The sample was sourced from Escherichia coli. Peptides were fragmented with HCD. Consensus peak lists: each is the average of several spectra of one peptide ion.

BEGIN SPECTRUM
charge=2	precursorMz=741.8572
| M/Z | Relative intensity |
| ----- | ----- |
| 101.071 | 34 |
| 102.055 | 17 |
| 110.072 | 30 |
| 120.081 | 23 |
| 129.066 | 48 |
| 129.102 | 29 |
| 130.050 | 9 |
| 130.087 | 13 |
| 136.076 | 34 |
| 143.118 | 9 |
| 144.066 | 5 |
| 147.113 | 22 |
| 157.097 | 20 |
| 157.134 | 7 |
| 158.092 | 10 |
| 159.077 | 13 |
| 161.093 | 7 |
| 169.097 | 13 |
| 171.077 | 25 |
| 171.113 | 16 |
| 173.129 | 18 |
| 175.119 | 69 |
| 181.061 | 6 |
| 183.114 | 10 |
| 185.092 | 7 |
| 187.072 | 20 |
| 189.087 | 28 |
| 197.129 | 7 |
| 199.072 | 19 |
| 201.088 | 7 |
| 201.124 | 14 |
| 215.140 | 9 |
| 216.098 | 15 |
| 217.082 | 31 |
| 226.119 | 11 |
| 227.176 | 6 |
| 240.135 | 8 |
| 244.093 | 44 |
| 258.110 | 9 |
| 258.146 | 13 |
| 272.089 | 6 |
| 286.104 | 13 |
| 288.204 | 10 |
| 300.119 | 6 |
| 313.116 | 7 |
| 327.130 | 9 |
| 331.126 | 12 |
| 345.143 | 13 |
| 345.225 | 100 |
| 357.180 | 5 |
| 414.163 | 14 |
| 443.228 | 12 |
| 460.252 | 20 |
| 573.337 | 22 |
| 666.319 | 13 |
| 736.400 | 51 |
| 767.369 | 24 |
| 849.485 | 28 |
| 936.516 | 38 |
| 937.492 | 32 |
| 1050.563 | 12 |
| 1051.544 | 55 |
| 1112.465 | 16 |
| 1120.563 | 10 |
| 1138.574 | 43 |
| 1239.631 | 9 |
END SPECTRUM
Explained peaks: 101.07 -> a2, 129.07 -> b2, 136.08 -> imm Y, 143.12 -> int GI-CO, 158.09 -> y1-NH3, 159.08 -> int AD-CO, 161.09 -> int TS-CO, 171.08 -> int TS-H2O, 171.11 -> int GI, 173.13 -> int SI-CO, 175.12 -> y1, 183.11 -> int SI-H2O, 187.07 -> int AD, 189.09 -> int TS, 199.07 -> int DT-H2O, 201.12 -> int SI, 216.10 -> a3, 217.08 -> int DT, 244.09 -> b3, 288.20 -> y2, 327.13 -> b4-H2O, 345.14 -> b4, 345.23 -> y3, 414.16 -> b5-H2O, 443.23 -> y4-NH3, 460.25 -> y4, 573.34 -> y5, 736.40 -> y6, 849.49 -> y7, 936.52 -> y8, 1051.54 -> y9, 1120.56 -> y10-H2O, 1138.57 -> y10, 1239.63 -> y11
Shortlist: {"GADTSN[Deamidated]SIYIDGIR": 0.99}
Modified residues: deamidation on N6
Molecular formula: C62H99N17O25
Calculated monoisotopic mass: 1481.6998 Da
Intensity explained: 68%
Bond coverage: 12 of 13
Source protein: Catecholate siderophore receptor Fiu (fiu, P75780)
Protein positions: 122-135